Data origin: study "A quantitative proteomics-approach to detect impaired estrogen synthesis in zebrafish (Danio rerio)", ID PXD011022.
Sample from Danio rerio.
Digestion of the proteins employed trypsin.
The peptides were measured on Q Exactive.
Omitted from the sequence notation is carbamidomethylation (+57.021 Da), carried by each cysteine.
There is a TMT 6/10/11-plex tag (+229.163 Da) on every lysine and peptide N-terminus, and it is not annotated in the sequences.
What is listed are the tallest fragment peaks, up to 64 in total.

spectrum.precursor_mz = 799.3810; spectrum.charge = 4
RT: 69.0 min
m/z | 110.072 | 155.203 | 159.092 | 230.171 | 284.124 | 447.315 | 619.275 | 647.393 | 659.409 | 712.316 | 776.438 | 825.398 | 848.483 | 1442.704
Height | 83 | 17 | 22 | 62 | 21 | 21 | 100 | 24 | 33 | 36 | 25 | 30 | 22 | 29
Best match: MDREETMDWILPADYDHAEAEAK (90%)
Formula: C133[13C]8H214N32[15N]2O46S2; Theoretical neutral mass: 3193.5102 Da; Precursor mass error: -4.8 ppm; Source protein: Calumenin-A (calua, Q6IQP3); Position in protein: 249-271; Species: Danio rerio; Neutral mass: 3193.495 Da; Order taken from the database: M1-D8, P12-A18, A20-E21, A22-K23
Annotated peaks:
| m/z | ion |
|---|---|
| 619.275 | b(8)²⁺ |
| 110.072 | immonium H |
| 230.171 | intact tag |
| 712.316 | b(9)²⁺ |
| 825.398 | b(11)²⁺ |
| 776.438 | y(5) |
| 647.393 | y(4) |
| 159.092 | immonium W |
| 447.315 | y(2) |
| 284.124 | int(PAD) |